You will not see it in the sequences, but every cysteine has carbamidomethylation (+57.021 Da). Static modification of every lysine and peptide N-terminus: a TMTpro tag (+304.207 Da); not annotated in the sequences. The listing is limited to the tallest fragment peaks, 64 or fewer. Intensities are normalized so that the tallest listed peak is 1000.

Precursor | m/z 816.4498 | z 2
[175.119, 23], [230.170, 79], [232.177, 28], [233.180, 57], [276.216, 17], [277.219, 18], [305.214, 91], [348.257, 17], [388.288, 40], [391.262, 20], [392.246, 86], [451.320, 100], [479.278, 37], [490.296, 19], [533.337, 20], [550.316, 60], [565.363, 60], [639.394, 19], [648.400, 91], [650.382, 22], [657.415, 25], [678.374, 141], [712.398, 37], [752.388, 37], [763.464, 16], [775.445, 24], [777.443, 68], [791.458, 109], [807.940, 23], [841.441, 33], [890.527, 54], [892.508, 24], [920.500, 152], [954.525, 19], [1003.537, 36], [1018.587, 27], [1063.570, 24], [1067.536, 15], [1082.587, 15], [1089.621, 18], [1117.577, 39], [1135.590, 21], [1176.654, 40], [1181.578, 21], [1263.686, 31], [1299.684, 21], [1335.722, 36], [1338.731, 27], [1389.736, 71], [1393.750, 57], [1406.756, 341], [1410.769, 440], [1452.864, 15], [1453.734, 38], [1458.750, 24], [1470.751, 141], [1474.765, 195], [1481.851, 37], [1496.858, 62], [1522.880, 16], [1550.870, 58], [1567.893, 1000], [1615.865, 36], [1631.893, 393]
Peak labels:
y1: 451.320
y2: 565.363
y3: 712.398
y4: 841.441
y5: 954.525
y6: 1082.587
b1: 392.246
b2: 479.278
b3: 550.316
b4: 678.374
b5: 791.458
b6: 920.500
b7: 1067.536
b8: 1181.578
y3-CH4SO: 648.400
y4-CH4SO: 777.443
y5-CH4SO: 890.527
y6-CH4SO: 1018.587
y7-CH4SO: 1089.621
y8-CH4SO: 1176.654
b7-CH4SO: 1003.537
b8-CH4SO: 1117.577
a4: 650.382
a5: 763.464
a6: 892.508
parent-NH3²⁺: 807.940
parent: 1631.893
intact tag: 305.214
Candidates, best first:
1) SSAQLEM[+15.9949]NK [very strong]
Mods: oxidation on M7 | Theoretical neutral mass: 1630.8846 Da | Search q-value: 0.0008 | Measured neutral mass: 1630.885 Da | Peptide ends: one end was not made by the enzyme | Stretches of unproven order: none

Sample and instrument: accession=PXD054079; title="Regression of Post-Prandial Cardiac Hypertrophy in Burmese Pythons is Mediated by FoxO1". Source organism: Python bivittatus. Sample conditions: material: heart ventricle tissue; mixed: pooled feeding timepoints (TMT multiplex). The protease here was trypsin. Measurements were performed with Q Exactive HF-X as the instrument. Where isotope peaks gave a fragment's charge, it was converted to its singly charged m/z.